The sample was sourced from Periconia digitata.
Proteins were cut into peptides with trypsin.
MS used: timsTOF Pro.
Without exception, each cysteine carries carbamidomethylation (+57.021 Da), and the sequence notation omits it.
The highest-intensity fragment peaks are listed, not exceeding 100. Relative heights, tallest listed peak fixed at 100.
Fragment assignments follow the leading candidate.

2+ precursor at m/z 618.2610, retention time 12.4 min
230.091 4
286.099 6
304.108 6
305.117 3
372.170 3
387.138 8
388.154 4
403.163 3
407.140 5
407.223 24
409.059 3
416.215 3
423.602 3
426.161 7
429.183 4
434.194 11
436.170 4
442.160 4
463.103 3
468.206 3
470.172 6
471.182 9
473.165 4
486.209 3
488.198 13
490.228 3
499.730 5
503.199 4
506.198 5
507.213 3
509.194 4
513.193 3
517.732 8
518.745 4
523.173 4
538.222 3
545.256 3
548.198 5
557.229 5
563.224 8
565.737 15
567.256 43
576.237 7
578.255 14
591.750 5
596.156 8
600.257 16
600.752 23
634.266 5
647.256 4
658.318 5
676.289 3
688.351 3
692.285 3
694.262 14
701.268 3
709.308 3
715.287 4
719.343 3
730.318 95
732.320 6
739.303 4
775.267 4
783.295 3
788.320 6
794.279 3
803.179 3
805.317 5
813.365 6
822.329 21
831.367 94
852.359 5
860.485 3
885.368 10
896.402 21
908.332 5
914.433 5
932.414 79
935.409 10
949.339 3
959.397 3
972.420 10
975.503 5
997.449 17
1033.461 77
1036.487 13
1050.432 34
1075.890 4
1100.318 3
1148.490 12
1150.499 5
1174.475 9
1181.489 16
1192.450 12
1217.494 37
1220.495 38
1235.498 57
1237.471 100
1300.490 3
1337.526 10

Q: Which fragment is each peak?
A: {"286.099": "b3-H2O", "407.223": "y3", "488.198": "b5-H2O", "565.737": "y9-H2O++", "567.256": "y4", "730.318": "y5", "831.367": "y6", "908.332": "b8-H2O", "932.414": "y7", "1033.461": "y8", "1148.490": "y9"}

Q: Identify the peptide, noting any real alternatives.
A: {"SDTTTYCPYK": "99%"}

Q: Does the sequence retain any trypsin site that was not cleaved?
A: Zero.